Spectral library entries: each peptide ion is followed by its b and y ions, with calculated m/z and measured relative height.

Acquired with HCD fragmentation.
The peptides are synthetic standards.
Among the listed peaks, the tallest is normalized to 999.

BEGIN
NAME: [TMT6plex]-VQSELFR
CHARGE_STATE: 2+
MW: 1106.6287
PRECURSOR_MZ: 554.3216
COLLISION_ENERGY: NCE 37
mass,Height,Annotation
175.119,679,y_1
322.187,40,y_2
329.239,200,b_1
435.271,220,y_3
457.297,150,b_2
544.329,160,b_3
564.314,40,y_4
651.346,110,y_5
673.372,999,b_4
779.405,300,y_6
786.456,619,b_5
933.524,260,b_6
END

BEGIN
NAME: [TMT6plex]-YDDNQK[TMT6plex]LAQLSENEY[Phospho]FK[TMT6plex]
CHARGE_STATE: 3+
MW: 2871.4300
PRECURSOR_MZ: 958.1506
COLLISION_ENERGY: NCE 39
mass,Height,Annotation
376.276,999,y_1
393.234,290,b_1
508.260,699,b_2
523.344,609,y_2
611.827,899,b_6²⁺
623.287,999,b_3
668.369,609,b_7²⁺
703.888,579,b_8²⁺
737.330,210,b_4
766.374,290,y_3
767.917,839,b_9²⁺
824.459,220,b_10²⁺
865.389,270,b_5
867.975,140,b_11²⁺
895.416,80,y_4
932.496,90,b_12²⁺
989.518,80,b_13²⁺
1009.459,120,y_5
1054.039,60,b_14²⁺
1068.561,40,y_13²⁺
1222.647,90,b_6
1225.534,90,y_7
1335.731,50,b_7
1338.618,50,y_8
1406.768,30,b_8
END

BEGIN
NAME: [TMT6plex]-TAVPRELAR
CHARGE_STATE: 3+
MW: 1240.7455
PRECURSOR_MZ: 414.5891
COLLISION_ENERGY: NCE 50
mass,Height,Annotation
175.119,729,y_1
246.156,110,y_2
331.218,999,b_1
359.240,170,y_3
371.222,40,y_6²⁺
377.742,80,b_5²⁺
402.255,839,b_2
420.756,10,y_7²⁺
442.264,20,b_6²⁺
488.283,140,y_4
501.323,230,b_3
END

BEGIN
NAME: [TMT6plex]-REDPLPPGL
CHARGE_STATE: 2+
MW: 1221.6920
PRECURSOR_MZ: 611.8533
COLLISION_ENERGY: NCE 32
mass,Height,Annotation
286.176,150,y_3
364.200,30,b_4²⁺
383.229,999,y_4
386.271,20,b_1
420.742,130,b_5²⁺
469.269,430,b_6²⁺
496.313,20,y_5
515.314,30,b_2
517.795,70,b_7²⁺
546.306,100,b_8²⁺
593.366,80,y_6
630.341,450,b_3
727.394,20,b_4
840.478,400,b_5
END

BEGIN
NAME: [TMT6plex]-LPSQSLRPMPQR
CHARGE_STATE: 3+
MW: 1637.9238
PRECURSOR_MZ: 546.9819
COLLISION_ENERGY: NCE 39
mass,Height,Annotation
175.119,879,y_1
200.619,30,y_3²⁺
314.665,70,y_5²⁺
343.254,699,b_1
400.230,260,y_3
449.258,40,y_7²⁺
506.311,300,b_7²⁺
527.339,190,b_3
531.271,50,y_4
600.319,70,y_10²⁺
620.358,400,b_9²⁺
628.324,999,y_5
648.846,779,y_11²⁺
655.398,220,b_4
668.884,50,b_10²⁺
732.913,220,b_11²⁺
742.430,669,b_5
855.514,60,b_6
END

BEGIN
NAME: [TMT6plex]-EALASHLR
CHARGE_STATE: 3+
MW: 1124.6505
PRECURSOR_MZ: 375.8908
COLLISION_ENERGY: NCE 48
mass,Height,Annotation
175.119,320,y_1
213.135,50,y_3²⁺
288.203,170,y_2
359.213,999,b_1
425.262,30,y_3
430.250,420,b_2
512.294,30,y_4
543.334,60,b_3
583.331,20,y_5
END

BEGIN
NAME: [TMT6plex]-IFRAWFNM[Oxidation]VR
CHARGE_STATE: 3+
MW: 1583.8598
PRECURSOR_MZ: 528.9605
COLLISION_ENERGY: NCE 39
mass,Height,Annotation
175.119,999,y_1
274.187,150,y_2
323.716,330,b_3²⁺
343.254,320,b_1
359.234,40,b_4²⁺
421.223,20,y_3
452.274,100,b_5²⁺
490.323,150,b_2
525.808,250,b_6²⁺
535.266,120,y_4
582.829,979,b_7²⁺
621.814,20,y_9²⁺
656.347,170,b_8²⁺
705.881,50,b_9²⁺
717.461,20,b_4
868.413,30,y_6
939.451,20,y_7
1164.652,40,b_7
END

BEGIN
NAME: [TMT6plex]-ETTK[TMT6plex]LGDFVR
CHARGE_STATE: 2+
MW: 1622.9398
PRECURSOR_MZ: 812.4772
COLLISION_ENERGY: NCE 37
mass,Height,Annotation
175.119,430,y_1
274.187,50,y_2
359.213,200,b_1
421.256,999,y_3
460.260,70,b_2
516.329,30,b_5²⁺
532.327,20,y_7²⁺
536.283,40,y_4
544.839,30,b_6²⁺
561.308,60,b_3
582.851,20,y_8²⁺
593.304,70,y_5
602.353,519,b_7²⁺
633.374,100,y_9²⁺
675.887,150,b_8²⁺
706.388,100,y_6
725.421,150,b_9²⁺
918.566,130,b_4
1031.650,80,b_5
1063.646,80,y_7
1088.672,40,b_6
1164.694,70,y_8
1203.698,529,b_7
1265.741,170,y_9
1350.767,90,b_8
1449.835,280,b_9
END

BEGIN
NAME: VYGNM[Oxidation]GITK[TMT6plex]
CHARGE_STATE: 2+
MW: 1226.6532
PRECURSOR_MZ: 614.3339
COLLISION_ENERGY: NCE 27
mass,Height,Annotation
263.139,120,b_2
376.276,260,y_1
397.736,100,y_5²⁺
434.203,60,b_4
454.757,100,y_6²⁺
477.323,999,y_2
483.268,220,y_7²⁺
564.800,330,y_8²⁺
581.239,110,b_5
590.407,120,y_3
647.429,579,y_4
751.344,80,b_7
794.464,130,y_5
965.529,160,y_7
END

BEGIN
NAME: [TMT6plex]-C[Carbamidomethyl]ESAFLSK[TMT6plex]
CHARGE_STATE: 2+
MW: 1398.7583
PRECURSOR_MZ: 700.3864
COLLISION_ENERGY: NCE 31
mass,Height,Annotation
376.276,769,y_1
390.201,310,b_1
463.308,979,y_2
519.243,859,b_2
576.392,659,y_3
606.275,549,b_3
677.313,759,b_4
723.460,689,y_4
794.497,290,y_5
824.381,999,b_5
881.529,809,y_6
937.465,889,b_6
1010.572,719,y_7
1024.497,679,b_7
END

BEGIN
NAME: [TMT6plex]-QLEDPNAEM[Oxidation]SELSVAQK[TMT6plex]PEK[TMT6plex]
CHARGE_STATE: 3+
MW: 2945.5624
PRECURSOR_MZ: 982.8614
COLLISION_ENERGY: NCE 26
mass,Height,Annotation
358.229,140,b_1
376.276,110,y_1
471.313,100,b_2
480.318,80,y_4²⁺
544.347,60,y_5²⁺
579.866,110,y_6²⁺
600.355,170,b_3
602.371,509,y_3
629.400,50,y_7²⁺
672.916,120,y_8²⁺
715.382,999,b_4
729.458,120,y_9²⁺
837.496,40,y_11²⁺
911.013,60,y_12²⁺
997.515,60,b_7
1087.688,100,y_5
1116.601,919,y_16²⁺
1126.558,80,b_8
1158.725,160,y_6
1173.107,430,b_17²⁺
1286.154,40,b_19²⁺
1295.178,70,y_19²⁺
END

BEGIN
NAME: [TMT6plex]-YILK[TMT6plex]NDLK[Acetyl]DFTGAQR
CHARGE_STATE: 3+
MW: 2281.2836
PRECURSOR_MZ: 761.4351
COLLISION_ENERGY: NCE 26
mass,Height,Annotation
175.119,110,y_1
393.234,80,b_1
431.236,30,y_4
488.833,90,b_4²⁺
506.318,50,b_2
545.855,60,b_5²⁺
603.368,999,b_6²⁺
619.402,40,b_3
659.910,160,b_7²⁺
679.352,390,y_6
744.963,200,b_8²⁺
794.379,80,y_7
802.477,689,b_9²⁺
832.452,70,y_12²⁺
876.011,50,b_10²⁺
888.994,60,y_13²⁺
926.535,60,b_11²⁺
945.536,100,y_14²⁺
955.045,40,b_12²⁺
964.485,50,y_8
990.564,50,b_13²⁺
1054.593,110,b_14²⁺
1077.569,240,y_9
END